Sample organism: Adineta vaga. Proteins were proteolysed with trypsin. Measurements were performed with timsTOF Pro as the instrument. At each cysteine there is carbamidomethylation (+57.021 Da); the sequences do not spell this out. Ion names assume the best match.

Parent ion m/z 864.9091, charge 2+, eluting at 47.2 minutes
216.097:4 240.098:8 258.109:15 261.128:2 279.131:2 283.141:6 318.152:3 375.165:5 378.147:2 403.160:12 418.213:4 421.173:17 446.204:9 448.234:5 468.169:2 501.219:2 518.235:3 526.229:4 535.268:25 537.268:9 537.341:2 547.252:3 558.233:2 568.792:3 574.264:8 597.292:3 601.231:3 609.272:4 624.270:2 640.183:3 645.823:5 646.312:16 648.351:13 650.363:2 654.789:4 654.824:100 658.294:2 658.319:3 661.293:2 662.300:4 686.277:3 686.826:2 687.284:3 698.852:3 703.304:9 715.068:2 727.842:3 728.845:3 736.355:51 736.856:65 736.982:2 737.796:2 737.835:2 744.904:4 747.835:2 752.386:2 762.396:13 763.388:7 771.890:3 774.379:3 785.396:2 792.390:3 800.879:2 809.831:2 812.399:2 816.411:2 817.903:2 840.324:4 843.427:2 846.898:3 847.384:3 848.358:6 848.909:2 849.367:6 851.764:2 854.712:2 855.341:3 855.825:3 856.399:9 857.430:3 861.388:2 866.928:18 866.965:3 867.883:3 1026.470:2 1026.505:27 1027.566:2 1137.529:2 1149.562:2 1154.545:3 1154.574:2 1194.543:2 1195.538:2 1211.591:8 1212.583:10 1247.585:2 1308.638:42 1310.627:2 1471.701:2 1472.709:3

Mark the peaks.
448.234 -> y3 +CLR; 535.268 -> y4 +S; 648.351 -> y5 +I; 762.396 -> y6 +N; 1026.505 -> y8 +YT; 1154.574 -> y9 +Q; 1211.591 -> y10 +G; 1308.638 -> y11 +P; 654.824 -> y11^2; 1471.701 -> y12 +Y; 736.355 -> y12^2; 258.109 -> b2 +EQ; 421.173 -> b3 +Y; 703.304 -> b6 +PGQ; 1194.543 -> b10; 518.235 -> y4-17; 1137.529 -> y9-17; 597.292 -> y10-18^2; 645.823 -> y11-18^2; 646.312 -> y11-17^2; 727.842 -> y12-17^2; 240.098 -> b2-18; 403.160 -> b3-18; 686.277 -> b6-17; 848.358 -> b7-18; 856.399 -> parent-17^2; 216.097 -> internal TN; 283.141 -> internal PGQ; 446.204 -> internal QYPG; 547.252 -> internal PGQYT; 661.293 -> internal PGQYTN; 736.856 -> y12^2+i; 849.367 -> b7-18+i; 1195.538 -> b10+i; 1472.709 -> y12+i

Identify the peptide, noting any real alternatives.
EQYPGQYTNISCLR
Reliability: 0.99

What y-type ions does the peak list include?
y3, y4, y5, y6, y8, y9, y10, y11 and y12.